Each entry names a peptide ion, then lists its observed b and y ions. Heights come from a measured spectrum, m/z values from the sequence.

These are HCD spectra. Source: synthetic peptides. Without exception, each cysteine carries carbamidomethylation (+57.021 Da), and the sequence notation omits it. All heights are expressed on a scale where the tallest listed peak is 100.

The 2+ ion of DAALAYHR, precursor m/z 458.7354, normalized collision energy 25
175.119 : 8 y1
187.071 : 43 b2
258.108 : 70 b3
273.643 : 3 y4²⁺
312.178 : 9 y2
330.185 : 20 y5²⁺
365.703 : 40 y6²⁺
371.193 : 16 b4
401.222 : 10 y7²⁺
442.230 : 7 b5
475.241 : 40 y3
546.278 : 100 y4
605.293 : 2 b6
659.362 : 57 y5
730.399 : 32 y6
742.352 : 2 b7

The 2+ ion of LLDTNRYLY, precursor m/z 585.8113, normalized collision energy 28
182.081 : 16 y1
227.175 : 21 b2
295.165 : 6 y2
342.202 : 6 b3
357.201 : 2 b6²⁺
438.732 : 5 b7²⁺
495.274 : 2 b8²⁺
529.269 : 1 y8²⁺
614.330 : 3 y4
713.394 : 4 b6
728.373 : 8 y5
829.420 : 19 y6
876.457 : 19 b7
944.447 : 100 y7
989.541 : 14 b8
1057.531 : 19 y8

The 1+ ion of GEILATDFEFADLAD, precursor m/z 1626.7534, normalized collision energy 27
300.155 : 16 b3
413.239 : 11 b4
484.277 : 22 b5
504.230 : 6 y5
585.324 : 23 b6
651.298 : 11 y6
700.351 : 26 b7
847.420 : 40 b8
927.409 : 16 y8
976.462 : 85 b9
1123.531 : 88 b10
1194.568 : 65 b11
1309.595 : 100 b12
1422.679 : 59 b13
1493.716 : 31 b14